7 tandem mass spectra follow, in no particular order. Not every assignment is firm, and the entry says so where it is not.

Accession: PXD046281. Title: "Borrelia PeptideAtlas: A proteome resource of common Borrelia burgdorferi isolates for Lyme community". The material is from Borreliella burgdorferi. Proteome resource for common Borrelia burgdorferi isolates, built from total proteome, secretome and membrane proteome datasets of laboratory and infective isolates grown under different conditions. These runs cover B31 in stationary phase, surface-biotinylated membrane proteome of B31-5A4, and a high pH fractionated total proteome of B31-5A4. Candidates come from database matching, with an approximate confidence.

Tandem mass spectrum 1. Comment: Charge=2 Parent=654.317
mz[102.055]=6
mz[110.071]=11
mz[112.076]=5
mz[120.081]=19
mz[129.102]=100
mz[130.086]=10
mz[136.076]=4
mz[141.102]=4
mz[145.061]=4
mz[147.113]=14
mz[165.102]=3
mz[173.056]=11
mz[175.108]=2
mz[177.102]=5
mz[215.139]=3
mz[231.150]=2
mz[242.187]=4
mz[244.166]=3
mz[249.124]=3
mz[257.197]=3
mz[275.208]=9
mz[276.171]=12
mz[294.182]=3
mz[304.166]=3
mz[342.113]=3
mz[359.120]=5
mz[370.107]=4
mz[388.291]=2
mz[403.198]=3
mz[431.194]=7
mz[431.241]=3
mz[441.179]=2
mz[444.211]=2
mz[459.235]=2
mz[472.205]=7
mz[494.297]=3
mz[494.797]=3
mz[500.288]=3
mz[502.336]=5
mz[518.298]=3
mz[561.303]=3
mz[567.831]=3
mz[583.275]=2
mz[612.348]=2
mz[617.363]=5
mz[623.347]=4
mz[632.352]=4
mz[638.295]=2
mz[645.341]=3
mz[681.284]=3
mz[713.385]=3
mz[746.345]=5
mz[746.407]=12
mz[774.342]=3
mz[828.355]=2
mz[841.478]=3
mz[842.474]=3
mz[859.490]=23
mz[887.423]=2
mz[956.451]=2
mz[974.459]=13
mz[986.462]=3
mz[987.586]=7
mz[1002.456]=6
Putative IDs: none found

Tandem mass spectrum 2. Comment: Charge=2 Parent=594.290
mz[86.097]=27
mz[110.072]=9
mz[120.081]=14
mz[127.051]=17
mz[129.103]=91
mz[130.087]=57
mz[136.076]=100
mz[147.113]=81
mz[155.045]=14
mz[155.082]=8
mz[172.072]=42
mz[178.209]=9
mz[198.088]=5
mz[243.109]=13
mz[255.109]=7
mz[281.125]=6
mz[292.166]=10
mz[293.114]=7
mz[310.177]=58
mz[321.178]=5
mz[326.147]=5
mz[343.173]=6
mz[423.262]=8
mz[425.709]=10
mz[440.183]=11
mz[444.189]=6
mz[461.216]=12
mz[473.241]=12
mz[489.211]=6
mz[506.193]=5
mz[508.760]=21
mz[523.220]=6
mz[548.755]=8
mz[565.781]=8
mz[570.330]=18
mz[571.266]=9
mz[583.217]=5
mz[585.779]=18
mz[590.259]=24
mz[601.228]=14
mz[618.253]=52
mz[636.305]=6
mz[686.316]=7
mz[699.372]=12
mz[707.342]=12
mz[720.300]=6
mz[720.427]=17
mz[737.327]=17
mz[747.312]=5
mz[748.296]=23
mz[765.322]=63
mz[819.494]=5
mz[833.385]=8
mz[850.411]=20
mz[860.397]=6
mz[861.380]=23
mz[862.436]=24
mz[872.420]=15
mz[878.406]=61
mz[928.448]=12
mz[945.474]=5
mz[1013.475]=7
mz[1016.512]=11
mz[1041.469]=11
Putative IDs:
  (ac)-ENS(ph)KIAIYK - 99%
Annotated peaks: 147.113 = y1+, 310.177 = y2+, 423.262 = y3+, 1016.512 = y8+, 508.760 = y8++, 765.322 = b6+, 878.406 = b7+, 1041.469 = b8+, 129.103 = y1-H2O+, 130.087 = y1-NH3+, 292.166 = y2-H2O+, 747.312 = b6-H2O+, 748.296 = b6-NH3+, 860.397 = b7-H2O+, 861.380 = b7-NH3+, 737.327 = a6+, 850.411 = a7+, 1013.475 = a8+, 585.779 = p-NH3++, 86.097 = immonium L/I, 136.076 = immonium Y

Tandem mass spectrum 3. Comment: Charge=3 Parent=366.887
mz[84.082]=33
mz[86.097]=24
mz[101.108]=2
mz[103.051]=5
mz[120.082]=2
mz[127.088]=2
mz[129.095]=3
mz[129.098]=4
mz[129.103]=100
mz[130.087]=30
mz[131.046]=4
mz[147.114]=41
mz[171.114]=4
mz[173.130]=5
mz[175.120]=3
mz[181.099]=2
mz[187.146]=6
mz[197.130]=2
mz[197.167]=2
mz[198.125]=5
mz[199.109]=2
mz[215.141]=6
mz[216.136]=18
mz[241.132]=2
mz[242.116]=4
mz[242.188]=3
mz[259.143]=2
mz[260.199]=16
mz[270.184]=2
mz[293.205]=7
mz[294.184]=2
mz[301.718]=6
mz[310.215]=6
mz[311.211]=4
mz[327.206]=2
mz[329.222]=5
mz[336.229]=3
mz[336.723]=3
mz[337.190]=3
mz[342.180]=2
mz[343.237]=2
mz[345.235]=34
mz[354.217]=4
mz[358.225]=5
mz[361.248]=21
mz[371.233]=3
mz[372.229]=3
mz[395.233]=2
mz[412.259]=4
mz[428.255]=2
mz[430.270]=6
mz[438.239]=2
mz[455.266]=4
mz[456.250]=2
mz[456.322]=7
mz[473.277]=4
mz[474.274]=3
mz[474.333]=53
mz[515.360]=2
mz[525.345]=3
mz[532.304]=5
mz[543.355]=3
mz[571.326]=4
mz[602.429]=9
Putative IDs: no reliable match

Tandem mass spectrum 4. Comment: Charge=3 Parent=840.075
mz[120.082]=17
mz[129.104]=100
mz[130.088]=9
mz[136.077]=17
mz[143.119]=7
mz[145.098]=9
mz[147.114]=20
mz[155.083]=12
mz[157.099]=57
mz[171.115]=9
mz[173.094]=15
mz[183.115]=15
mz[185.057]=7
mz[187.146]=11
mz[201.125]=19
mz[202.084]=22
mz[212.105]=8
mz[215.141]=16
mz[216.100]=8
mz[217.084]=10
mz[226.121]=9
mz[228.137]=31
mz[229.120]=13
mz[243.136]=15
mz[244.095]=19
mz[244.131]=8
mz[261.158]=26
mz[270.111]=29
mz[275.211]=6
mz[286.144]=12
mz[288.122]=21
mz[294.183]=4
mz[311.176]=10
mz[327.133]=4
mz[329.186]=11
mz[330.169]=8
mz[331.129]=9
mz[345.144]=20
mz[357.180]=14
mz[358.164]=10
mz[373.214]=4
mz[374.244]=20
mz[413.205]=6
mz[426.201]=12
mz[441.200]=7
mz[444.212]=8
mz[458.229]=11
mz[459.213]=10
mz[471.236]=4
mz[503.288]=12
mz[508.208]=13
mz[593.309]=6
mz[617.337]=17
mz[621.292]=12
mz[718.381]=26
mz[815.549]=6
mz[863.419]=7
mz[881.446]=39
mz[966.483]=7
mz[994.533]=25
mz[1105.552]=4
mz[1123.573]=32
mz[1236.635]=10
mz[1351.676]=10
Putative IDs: unassigned

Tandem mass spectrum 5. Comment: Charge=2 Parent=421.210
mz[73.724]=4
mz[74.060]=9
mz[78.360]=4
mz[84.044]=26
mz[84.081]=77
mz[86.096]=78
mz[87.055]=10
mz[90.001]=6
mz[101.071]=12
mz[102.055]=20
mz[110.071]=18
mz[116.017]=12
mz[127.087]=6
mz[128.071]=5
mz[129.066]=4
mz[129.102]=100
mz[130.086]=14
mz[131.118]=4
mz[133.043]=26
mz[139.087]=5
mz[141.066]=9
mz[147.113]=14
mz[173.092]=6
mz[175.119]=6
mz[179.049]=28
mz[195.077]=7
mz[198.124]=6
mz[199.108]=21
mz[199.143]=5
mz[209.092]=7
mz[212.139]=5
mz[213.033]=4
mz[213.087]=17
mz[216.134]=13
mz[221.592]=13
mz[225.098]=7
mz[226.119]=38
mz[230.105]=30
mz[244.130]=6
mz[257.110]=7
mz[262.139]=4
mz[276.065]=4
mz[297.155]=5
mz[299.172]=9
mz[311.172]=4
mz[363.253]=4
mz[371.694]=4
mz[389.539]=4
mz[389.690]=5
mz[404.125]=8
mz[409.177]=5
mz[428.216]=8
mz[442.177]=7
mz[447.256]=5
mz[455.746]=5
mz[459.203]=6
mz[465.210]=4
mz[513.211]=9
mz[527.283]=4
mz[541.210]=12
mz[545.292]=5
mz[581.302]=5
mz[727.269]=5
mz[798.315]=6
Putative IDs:
  KSIAS(ph)GAK - 95%
Annotated peaks: 147.113 = y1+, 442.177 = y4+, 221.592 = y4++, 513.211 = y5+, 257.110 = y5++, 216.134 = b2+, 129.102 = y1-H2O+, 130.086 = y1-NH3+, 198.124 = b2-H2O+, 199.108 = b2-NH3+, 299.172 = b7-H3PO4++, 84.081 = immonium K-NH3, 86.096 = immonium L/I

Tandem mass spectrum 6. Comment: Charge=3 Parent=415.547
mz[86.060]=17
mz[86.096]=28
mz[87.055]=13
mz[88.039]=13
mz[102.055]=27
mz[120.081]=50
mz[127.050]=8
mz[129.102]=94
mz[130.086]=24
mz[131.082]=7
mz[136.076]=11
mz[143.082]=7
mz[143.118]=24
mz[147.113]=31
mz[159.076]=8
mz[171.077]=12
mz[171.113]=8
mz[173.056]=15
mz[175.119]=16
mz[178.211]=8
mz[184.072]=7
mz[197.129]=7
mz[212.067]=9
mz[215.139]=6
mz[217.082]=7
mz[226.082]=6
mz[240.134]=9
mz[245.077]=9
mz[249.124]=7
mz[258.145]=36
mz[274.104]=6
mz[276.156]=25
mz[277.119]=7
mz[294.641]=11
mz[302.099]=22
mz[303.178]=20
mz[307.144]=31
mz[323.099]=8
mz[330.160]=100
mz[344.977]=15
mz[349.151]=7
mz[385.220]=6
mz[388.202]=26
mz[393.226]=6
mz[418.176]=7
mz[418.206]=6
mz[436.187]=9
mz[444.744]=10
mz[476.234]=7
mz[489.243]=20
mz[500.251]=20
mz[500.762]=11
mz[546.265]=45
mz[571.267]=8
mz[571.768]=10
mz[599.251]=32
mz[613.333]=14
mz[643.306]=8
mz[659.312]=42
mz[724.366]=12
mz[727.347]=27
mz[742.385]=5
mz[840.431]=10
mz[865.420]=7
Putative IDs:
  KEY(ph)ILIEEK - 99%
Annotated peaks: 147.113 = y1+, 276.156 = y2+, 258.145 = b2+, 727.347 = b5+, 840.431 = b6+, 129.102 = y1-H2O+, 130.086 = y1-NH3+, 240.134 = b2-H2O+, 476.234 = b7-H2O++, 86.096 = immonium L/I, 102.055 = immonium E, 136.076 = immonium Y

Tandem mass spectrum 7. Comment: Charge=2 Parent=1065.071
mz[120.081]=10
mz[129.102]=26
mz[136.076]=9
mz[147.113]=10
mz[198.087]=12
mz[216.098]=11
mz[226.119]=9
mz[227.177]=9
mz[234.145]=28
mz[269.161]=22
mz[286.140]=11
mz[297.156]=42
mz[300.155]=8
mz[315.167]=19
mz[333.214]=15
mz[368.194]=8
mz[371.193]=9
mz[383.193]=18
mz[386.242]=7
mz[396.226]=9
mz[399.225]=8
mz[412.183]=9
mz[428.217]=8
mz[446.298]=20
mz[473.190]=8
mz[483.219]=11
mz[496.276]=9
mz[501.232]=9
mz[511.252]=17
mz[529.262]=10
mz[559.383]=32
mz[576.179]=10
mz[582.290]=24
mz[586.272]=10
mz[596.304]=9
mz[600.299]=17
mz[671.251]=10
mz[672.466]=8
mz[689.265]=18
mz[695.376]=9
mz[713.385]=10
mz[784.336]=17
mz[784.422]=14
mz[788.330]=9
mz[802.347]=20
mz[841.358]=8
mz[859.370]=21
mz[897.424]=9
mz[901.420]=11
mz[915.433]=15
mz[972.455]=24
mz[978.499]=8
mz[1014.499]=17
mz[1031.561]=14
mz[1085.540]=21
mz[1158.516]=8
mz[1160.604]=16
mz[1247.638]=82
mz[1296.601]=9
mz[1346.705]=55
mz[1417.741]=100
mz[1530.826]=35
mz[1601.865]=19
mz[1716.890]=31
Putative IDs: unidentified